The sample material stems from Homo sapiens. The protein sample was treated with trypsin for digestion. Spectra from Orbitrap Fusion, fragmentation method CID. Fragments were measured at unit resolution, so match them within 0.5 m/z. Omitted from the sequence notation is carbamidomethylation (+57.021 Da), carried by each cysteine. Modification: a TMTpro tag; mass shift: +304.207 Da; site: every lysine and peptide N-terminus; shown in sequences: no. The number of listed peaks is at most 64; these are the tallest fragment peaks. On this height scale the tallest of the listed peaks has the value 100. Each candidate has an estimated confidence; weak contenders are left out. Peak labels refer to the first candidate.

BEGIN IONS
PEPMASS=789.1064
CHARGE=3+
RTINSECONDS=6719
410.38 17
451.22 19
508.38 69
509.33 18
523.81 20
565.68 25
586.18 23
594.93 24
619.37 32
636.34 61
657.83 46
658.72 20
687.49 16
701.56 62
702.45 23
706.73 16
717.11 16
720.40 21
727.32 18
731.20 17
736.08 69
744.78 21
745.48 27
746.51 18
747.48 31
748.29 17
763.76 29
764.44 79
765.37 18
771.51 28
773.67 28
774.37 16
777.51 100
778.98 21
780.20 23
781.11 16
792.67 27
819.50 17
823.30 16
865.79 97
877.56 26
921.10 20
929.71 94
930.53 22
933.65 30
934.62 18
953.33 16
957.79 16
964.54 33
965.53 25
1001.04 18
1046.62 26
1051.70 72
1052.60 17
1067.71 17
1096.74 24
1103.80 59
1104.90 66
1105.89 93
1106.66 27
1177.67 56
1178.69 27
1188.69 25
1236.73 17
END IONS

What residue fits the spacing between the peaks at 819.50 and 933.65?
The peaks are 114.15 apart, matching asparagine (N) with residue mass 114.04.

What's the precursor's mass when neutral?
2364.297 Da, where the mass equals 3 times (m/z − 1.00728).

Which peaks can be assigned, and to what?
y1 451.22 | y2 508.38 | y3 636.34 | y4 764.44 | y5 877.56 | y6 964.54 | y7 1051.70 | y8 1188.69 | y8^2 594.93 | y10^2 717.11 | y11^2 774.37 | y15^2 953.33 | b5 720.40 | b6 819.50 | b7 933.65 | b8 1046.62 | b8^2 523.81 | b9 1177.67 | b10^2 657.83 | b11^2 701.56 | b12^2 744.78 | b14^2 865.79 | b15^2 929.71 | b12-H2O^2 736.08 | b13-H2O^2 792.67 | y2 iso1 509.33 | y4 iso1 765.37 | b7 iso1 934.62 | y6 iso1 965.53 | y7 iso1 1052.60 | b9 iso1 1178.69

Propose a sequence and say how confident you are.
GVTSAVNIMHSSLQQGK
Certainty: firm, 99%
Not ruled out: none